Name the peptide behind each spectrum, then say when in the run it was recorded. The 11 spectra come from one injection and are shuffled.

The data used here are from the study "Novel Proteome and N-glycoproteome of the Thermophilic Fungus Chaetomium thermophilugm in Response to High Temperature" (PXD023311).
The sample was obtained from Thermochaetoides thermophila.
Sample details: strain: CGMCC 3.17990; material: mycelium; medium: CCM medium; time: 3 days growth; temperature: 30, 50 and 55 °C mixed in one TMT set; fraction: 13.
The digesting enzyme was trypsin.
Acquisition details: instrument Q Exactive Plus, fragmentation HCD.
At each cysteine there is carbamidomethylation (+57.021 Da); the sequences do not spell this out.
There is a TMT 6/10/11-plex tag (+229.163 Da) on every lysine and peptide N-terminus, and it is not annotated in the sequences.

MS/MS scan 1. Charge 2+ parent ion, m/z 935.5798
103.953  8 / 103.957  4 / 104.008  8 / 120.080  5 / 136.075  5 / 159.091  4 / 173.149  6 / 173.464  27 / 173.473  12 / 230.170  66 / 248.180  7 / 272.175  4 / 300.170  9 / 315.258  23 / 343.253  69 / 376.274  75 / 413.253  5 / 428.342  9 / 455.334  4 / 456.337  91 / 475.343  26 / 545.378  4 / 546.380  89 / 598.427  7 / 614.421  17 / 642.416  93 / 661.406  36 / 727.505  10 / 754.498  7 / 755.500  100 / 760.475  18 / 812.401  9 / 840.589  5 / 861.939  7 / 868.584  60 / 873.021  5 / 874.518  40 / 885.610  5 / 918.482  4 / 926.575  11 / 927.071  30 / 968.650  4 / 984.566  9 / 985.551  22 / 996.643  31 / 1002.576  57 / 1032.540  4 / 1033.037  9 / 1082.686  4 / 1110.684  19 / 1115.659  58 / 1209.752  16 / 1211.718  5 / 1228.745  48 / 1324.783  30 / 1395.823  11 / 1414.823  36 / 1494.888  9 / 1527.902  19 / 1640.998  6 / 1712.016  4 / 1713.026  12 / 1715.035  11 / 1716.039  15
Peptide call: LLWLIQNVDAVK (very strong)
Fragment assignments:
* 159.091 = imm(W)
* 230.170 = intact tag
* 272.175 = int. LW-CO
* 300.170 = int. LW
* 315.258 = a1
* 343.253 = b1
* 376.274 = y1
* 413.253 = int. LWL
* 428.342 = a2
* 456.337 = b2
* 475.343 = y2
* 546.380 = y3
* 614.421 = a3
* 642.416 = b3
* 661.406 = y4
* 727.505 = a4
* 755.500 = b4
* 760.475 = y5
* 840.589 = a5
* 868.584 = b5
* 874.518 = y6
* 926.575 = precursor-H2O++
* 927.071 = precursor-NH3++
* 968.650 = a6
* 984.566 = y7-H2O
* 985.551 = y7-NH3
* 996.643 = b6
* 1002.576 = y7
* 1082.686 = a7
* 1110.684 = b7
* 1115.659 = y8
* 1209.752 = b8
* 1211.718 = y9-NH3
* 1228.745 = y9
* 1324.783 = b9
* 1395.823 = b10
* 1414.823 = y10
* 1494.888 = b11
* 1527.902 = y11
RT: 36.3 min

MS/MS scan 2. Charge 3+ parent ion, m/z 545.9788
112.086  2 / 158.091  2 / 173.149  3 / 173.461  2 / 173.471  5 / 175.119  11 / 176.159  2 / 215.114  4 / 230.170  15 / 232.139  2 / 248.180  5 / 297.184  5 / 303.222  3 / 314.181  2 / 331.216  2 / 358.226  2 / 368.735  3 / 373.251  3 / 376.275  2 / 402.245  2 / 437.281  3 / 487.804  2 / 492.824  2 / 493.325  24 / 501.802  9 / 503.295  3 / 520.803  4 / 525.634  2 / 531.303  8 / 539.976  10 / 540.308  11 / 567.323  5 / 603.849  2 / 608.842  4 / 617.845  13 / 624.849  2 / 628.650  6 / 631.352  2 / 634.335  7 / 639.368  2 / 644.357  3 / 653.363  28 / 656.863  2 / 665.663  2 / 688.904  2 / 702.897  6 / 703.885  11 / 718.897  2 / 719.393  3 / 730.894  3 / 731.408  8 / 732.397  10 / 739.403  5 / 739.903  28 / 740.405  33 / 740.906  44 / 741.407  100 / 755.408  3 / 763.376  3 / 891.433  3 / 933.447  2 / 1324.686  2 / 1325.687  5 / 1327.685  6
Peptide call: TGKQEMTAVGR (very strong)
Fragment assignments:
* 112.086 = imm(R-NH3)
* 158.091 = y1-NH3
* 175.119 = y1
* 215.114 = y2-NH3
* 230.170 = intact tag
* 232.139 = y2
* 303.222 = a1
* 314.181 = y3-NH3
* 331.216 = b1
* 373.251 = b3++
* 402.245 = y4
* 437.281 = b4++
* 501.802 = b5++
* 503.295 = y5
* 539.976 = precursor-H2O+++
* 540.308 = precursor-NH3+++
* 567.323 = b6++
* 608.842 = b7-H2O++
* 617.845 = b7++
* 624.849 = y9++
* 634.335 = y6
* 644.357 = b8-H2O++
* 653.363 = b8++
* 702.897 = b9++
* 731.408 = b10++
* 763.376 = y7
* 891.433 = y8
RT: 10.9 min

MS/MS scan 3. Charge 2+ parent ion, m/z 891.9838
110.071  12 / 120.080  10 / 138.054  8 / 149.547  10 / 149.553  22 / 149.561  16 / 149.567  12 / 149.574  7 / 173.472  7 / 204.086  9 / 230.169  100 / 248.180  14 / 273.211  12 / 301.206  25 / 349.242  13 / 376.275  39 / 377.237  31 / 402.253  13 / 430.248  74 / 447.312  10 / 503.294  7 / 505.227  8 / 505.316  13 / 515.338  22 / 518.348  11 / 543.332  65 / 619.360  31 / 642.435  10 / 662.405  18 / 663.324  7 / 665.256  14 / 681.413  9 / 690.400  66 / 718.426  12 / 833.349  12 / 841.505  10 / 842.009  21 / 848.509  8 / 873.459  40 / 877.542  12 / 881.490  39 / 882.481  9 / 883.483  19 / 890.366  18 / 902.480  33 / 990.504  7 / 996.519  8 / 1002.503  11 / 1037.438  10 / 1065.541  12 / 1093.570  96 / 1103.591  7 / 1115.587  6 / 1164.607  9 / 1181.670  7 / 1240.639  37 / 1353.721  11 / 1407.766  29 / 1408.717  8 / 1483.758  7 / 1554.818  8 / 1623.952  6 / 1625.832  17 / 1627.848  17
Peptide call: AEIFPDYVNEK (very strong)
Fragment assignments:
* 120.080 = imm(F)
* 230.169 = intact tag
* 273.211 = a1
* 301.206 = b1
* 376.275 = y1
* 402.253 = a2
* 430.248 = b2
* 505.316 = y2
* 515.338 = a3
* 543.332 = b3
* 619.360 = y3
* 662.405 = a4
* 690.400 = b4
* 718.426 = y4
* 881.490 = y5
* 902.480 = b6
* 996.519 = y6
* 1065.541 = b7
* 1093.570 = y7
* 1164.607 = b8
* 1240.639 = y8
* 1353.721 = y9
Further peaks fit a co-eluting peptide: FPENSVSLYAAK/2 at m/z 892.50, with y2 447.312, y3 518.348, y4 681.413, b7 990.504, b8 1103.591, y9 1181.670, y11 1407.766, b11 1408.717
RT: 25.7 min

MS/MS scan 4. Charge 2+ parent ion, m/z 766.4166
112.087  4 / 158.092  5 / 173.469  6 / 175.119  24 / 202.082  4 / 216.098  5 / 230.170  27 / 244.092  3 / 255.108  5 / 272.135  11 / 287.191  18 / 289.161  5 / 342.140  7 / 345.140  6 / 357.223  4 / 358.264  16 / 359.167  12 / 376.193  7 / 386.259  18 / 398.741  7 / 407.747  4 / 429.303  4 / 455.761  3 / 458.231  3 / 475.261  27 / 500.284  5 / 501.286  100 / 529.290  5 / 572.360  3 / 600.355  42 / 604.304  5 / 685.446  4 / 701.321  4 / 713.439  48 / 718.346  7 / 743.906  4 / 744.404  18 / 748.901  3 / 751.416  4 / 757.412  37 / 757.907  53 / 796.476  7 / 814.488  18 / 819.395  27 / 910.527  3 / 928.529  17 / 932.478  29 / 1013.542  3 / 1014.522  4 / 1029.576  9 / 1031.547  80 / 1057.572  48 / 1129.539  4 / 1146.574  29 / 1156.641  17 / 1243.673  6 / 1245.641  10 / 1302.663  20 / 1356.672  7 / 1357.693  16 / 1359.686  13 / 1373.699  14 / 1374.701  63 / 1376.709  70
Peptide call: GVDVITNEVSNR (very strong)
Fragment assignments:
* 112.087 = imm(R-NH3)
* 158.092 = y1-NH3
* 175.119 = y1
* 202.082 = int. SN
* 216.098 = int. TN
* 230.170 = intact tag
* 244.092 = int. NE
* 272.135 = y2-NH3
* 287.191 = b1
* 289.161 = y2
* 345.140 = int. TNE
* 358.264 = a2
* 359.167 = y3-NH3
* 376.193 = y3
* 386.259 = b2
* 458.231 = y4-NH3
* 475.261 = y4
* 501.286 = b3
* 572.360 = a4
* 600.355 = b4
* 604.304 = y5
* 685.446 = a5
* 701.321 = y6-NH3
* 713.439 = b5
* 718.346 = y6
* 757.412 = precursor-H2O++
* 757.907 = precursor-NH3++
* 796.476 = b6-H2O
* 814.488 = b6
* 819.395 = y7
* 910.527 = b7-H2O
* 928.529 = b7
* 932.478 = y8
* 1013.542 = y9-H2O
* 1014.522 = y9-NH3
* 1029.576 = a8
* 1031.547 = y9
* 1057.572 = b8
* 1129.539 = y10-NH3
* 1146.574 = y10
* 1156.641 = b9
* 1243.673 = b10
* 1245.641 = y11
RT: 18.6 min

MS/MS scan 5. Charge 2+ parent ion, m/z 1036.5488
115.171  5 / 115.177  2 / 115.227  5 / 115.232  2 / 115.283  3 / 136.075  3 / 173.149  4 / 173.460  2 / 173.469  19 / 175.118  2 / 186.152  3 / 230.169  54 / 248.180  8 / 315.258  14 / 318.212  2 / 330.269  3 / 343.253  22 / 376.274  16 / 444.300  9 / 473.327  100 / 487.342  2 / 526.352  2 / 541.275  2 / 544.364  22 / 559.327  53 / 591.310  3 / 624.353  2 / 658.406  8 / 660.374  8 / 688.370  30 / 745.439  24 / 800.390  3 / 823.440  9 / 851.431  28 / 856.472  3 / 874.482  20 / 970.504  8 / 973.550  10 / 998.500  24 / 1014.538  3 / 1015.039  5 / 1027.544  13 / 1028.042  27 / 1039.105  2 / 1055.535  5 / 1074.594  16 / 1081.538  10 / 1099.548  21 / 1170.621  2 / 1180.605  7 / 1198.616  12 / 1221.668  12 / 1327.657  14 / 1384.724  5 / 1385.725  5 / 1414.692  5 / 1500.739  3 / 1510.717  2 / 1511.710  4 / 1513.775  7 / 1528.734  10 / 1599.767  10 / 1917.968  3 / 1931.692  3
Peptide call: LTDEYFTVESNAPK (very strong)
Fragment assignments:
* 136.075 = imm(Y)
* 230.169 = intact tag
* 315.258 = a1
* 343.253 = b1
* 376.274 = y1
* 444.300 = b2
* 473.327 = y2
* 526.352 = y3-H2O
* 544.364 = y3
* 559.327 = b3
* 658.406 = y4
* 660.374 = a4
* 688.370 = b4
* 745.439 = y5
* 823.440 = a5
* 851.431 = b5
* 856.472 = y6-H2O
* 874.482 = y6
* 970.504 = a6
* 973.550 = y7
* 998.500 = b6
* 1027.544 = precursor-H2O++
* 1028.042 = precursor-NH3++
* 1074.594 = y8
* 1081.538 = b7-H2O
* 1099.548 = b7
* 1170.621 = a8
* 1180.605 = b8-H2O
* 1198.616 = b8
* 1221.668 = y9
* 1327.657 = b9
* 1384.724 = y10
* 1385.725 = y10 isotope
* 1414.692 = b10
* 1500.739 = a11
* 1510.717 = b11-H2O
* 1511.710 = b11-NH3
* 1513.775 = y11
* 1528.734 = b11
* 1599.767 = b12
RT: 25.8 min

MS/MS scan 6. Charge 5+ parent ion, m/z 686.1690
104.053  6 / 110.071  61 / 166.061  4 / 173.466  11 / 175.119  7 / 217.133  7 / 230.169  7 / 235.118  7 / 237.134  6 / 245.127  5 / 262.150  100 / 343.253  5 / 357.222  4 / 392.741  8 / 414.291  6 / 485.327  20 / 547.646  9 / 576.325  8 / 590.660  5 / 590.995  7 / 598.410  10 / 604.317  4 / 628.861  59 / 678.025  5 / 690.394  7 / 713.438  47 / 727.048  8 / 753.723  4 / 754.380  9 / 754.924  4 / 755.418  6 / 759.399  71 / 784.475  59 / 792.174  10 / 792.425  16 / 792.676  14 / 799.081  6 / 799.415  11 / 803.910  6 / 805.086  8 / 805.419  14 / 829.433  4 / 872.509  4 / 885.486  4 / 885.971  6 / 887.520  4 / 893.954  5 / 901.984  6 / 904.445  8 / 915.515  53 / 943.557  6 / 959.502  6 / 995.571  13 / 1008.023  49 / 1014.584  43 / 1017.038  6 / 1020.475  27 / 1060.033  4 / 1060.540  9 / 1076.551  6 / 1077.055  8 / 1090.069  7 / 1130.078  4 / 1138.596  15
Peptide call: LAAIDAMVHPFFDELRDPNTKLPDSR (very strong)
Fragment assignments:
* 104.053 = imm(M)
* 110.071 = imm(H)
* 175.119 = y1
* 230.169 = intact tag
* 235.118 = int. HP
* 237.134 = int. VH
* 245.127 = y2-NH3
* 262.150 = y2
* 343.253 = b1
* 414.291 = b2
* 485.327 = b3
* 547.646 = y12+++
* 576.325 = b9++
* 590.660 = y13+++
* 590.995 = y13+++ isotope
* 598.410 = b4
* 628.861 = y9++
* 678.025 = y15+++
* 713.438 = b5
* 727.048 = y16+++
* 755.418 = y11-H2O++
* 759.399 = y17+++
* 784.475 = b6
* 805.086 = y18+++
* 805.419 = y18+++ isotope
* 829.433 = b13++
* 885.486 = y13++
* 887.520 = a7
* 893.954 = b14++
* 915.515 = b7
* 1008.023 = y15-NH3++
* 1014.584 = b8
* 1077.055 = b17-H2O++
* 1090.069 = y16++
* 1130.078 = y17-NH3++
* 1138.596 = y17++
RT: 33.0 min

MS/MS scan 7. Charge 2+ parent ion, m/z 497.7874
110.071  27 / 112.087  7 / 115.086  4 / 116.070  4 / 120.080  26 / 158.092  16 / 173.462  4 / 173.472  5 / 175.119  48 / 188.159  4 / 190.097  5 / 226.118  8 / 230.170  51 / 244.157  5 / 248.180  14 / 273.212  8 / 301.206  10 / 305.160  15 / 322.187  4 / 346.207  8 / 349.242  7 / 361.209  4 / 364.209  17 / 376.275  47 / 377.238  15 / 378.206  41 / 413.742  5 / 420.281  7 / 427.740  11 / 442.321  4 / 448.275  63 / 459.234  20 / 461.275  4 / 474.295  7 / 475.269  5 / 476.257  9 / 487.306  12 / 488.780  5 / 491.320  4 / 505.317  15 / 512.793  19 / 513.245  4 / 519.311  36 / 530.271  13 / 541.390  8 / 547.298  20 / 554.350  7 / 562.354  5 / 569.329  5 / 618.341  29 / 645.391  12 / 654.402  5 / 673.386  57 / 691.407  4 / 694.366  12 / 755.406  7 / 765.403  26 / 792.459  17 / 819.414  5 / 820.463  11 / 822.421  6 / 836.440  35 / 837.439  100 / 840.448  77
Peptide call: AFAPGFR (very strong)
Fragment assignments:
* 112.087 = imm(R-NH3)
* 120.080 = imm(F)
* 158.092 = y1-NH3
* 175.119 = y1
* 226.118 = int. APG
* 230.170 = intact tag
* 273.212 = a1
* 301.206 = b1
* 305.160 = y2-NH3
* 322.187 = y2
* 420.281 = a2
* 448.275 = b2
* 459.234 = y4-NH3
* 476.257 = y4
* 488.780 = precursor-H2O++
* 491.320 = a3
* 519.311 = b3
* 530.271 = y5-NH3
* 547.298 = y5
* 645.391 = a5
* 673.386 = b5
* 694.366 = y6
RT: 19.6 min

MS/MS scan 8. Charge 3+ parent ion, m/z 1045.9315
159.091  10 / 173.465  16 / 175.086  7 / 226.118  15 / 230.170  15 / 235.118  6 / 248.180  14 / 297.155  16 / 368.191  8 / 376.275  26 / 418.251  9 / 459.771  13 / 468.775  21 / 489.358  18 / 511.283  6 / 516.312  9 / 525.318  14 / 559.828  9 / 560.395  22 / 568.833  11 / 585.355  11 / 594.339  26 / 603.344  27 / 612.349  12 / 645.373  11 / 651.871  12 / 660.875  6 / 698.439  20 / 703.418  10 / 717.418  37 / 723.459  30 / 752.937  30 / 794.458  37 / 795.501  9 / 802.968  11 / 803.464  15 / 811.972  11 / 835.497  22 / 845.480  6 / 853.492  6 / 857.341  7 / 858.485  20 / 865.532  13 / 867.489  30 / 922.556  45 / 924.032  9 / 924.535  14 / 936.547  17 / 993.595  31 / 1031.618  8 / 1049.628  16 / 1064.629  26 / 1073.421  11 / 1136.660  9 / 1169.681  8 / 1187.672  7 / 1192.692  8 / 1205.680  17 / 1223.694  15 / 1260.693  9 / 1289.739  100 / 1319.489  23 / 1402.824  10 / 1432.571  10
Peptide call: QLNIHTISSPLATQLPQAAGAAYALK (strong)
Fragment assignments:
* 226.118 = int. PQ
* 230.170 = intact tag
* 297.155 = int. PQA
* 368.191 = int. PQAA
* 376.275 = y1
* 418.251 = b5++
* 459.771 = b6-H2O++
* 468.775 = b6++
* 489.358 = y2
* 511.283 = int. PLATQ
* 516.312 = b7-H2O++
* 525.318 = b7++
* 559.828 = b8-H2O++
* 560.395 = y3
* 568.833 = b8++
* 585.355 = b3
* 603.344 = b9-H2O++
* 612.349 = b9++
* 645.373 = y11++
* 651.871 = b10-H2O++
* 660.875 = b10++
* 698.439 = b4
* 717.418 = b11++
* 723.459 = y4
* 752.937 = b12++
* 794.458 = b13-H2O++
* 803.464 = b13++
* 835.497 = b5
* 858.485 = b14-H2O++
* 865.532 = y6
* 867.489 = b14++
* 922.556 = y7
* 924.032 = b15++
* 924.535 = b15++ isotope
* 936.547 = b6
* 993.595 = y8
* 1031.618 = b7-H2O
* 1049.628 = b7
* 1064.629 = y9
* 1136.660 = b8
* 1192.692 = y10
* 1205.680 = b9-H2O
* 1223.694 = b9
* 1289.739 = y11
* 1402.824 = y12
RT: 29.7 min

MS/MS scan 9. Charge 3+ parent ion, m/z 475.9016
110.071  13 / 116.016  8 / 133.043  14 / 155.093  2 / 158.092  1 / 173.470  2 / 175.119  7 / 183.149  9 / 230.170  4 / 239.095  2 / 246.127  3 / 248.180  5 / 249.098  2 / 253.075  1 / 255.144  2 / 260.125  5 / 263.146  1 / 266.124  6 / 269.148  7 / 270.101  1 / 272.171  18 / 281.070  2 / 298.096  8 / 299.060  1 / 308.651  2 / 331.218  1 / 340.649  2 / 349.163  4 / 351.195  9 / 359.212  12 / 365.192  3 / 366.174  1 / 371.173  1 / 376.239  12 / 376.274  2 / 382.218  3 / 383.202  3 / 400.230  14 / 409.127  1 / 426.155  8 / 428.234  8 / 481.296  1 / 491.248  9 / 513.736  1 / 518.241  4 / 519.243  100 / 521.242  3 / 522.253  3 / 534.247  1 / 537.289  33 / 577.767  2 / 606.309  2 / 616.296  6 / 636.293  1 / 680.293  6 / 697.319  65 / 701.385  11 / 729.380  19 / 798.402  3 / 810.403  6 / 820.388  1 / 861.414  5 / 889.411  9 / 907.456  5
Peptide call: ECPICHQPR (very strong)
Fragment assignments:
* 110.071 = imm(H)
* 133.043 = imm(C(cam))
* 158.092 = y1-NH3
* 175.119 = y1
* 230.170 = intact tag
* 255.144 = y2-NH3
* 266.124 = int. HQ
* 269.148 = y4++
* 270.101 = int. CH-CO
* 272.171 = y2
* 298.096 = int. CH
* 331.218 = a1
* 340.649 = y5-NH3++
* 349.163 = y5++
* 359.212 = b1
* 371.173 = int. CPI
* 382.218 = y3-H2O
* 383.202 = y3-NH3
* 400.230 = y3
* 426.155 = int. CHQ
* 491.248 = a2
* 513.736 = b6++
* 519.243 = b2
* 534.247 = y8++
* 537.289 = y4
* 577.767 = b7++
* 616.296 = b3
* 636.293 = int. PICHQ
* 680.293 = y5-NH3
* 697.319 = y5
* 701.385 = a4
* 729.380 = b4
* 810.403 = y6
* 861.414 = a5
* 889.411 = b5
* 907.456 = y7
RT: 7.5 min

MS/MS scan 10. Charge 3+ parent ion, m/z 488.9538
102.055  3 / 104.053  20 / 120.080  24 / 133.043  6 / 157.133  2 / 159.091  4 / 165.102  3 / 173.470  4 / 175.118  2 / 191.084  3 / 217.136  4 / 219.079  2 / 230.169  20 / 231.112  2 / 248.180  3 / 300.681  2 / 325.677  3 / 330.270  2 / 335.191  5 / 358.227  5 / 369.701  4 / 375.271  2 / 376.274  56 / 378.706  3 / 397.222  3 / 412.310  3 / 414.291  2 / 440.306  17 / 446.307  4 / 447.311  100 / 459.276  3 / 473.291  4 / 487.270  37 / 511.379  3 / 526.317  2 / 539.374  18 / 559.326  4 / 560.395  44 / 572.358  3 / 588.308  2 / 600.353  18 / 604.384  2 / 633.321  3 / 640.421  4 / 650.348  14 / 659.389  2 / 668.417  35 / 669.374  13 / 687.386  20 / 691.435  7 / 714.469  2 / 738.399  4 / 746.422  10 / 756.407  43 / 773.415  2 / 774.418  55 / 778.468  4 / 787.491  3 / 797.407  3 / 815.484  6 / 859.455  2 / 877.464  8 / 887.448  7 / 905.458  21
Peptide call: GAELSSMLAK (very strong)
Fragment assignments:
* 102.055 = imm(E)
* 104.053 = imm(M)
* 191.084 = int. SM-CO
* 219.079 = int. SM
* 230.169 = intact tag
* 358.227 = b2
* 376.274 = y1
* 447.311 = y2
* 459.276 = a3
* 487.270 = b3
* 560.395 = y3
* 572.358 = a4
* 600.353 = b4
* 659.389 = a5
* 669.374 = b5-H2O
* 687.386 = b5
* 691.435 = y4
* 746.422 = a6
* 756.407 = b6-H2O
* 774.418 = b6
* 778.468 = y5
* 877.464 = a7
* 887.448 = b7-H2O
* 905.458 = b7
RT: 24.4 min

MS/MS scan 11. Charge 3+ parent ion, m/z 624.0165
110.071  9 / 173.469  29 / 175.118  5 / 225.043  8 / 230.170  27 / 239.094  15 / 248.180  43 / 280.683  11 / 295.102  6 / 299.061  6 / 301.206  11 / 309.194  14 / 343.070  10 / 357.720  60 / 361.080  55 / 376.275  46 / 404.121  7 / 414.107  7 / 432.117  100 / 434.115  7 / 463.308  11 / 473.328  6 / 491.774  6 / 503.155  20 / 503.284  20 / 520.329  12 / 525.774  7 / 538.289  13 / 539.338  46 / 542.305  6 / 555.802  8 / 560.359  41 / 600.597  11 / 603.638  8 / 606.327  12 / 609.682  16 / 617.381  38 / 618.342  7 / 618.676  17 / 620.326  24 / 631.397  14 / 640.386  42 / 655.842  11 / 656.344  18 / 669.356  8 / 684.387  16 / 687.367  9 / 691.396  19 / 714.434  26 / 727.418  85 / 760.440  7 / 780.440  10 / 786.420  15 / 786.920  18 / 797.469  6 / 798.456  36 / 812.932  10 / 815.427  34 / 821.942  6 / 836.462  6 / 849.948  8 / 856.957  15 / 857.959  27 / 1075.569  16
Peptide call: RPWQGQQEAPSK (very strong)
Fragment assignments:
* 230.170 = intact tag
* 280.683 = y3++
* 376.275 = y1
* 463.308 = y2
* 491.774 = b6++
* 555.802 = b7++
* 560.359 = y3
* 618.342 = precursor-NH3+++
* 620.326 = b8++
* 631.397 = y4
* 655.842 = b9++
* 760.440 = y5
* 780.440 = b4-NH3
* 797.469 = b4
RT: 11.9 min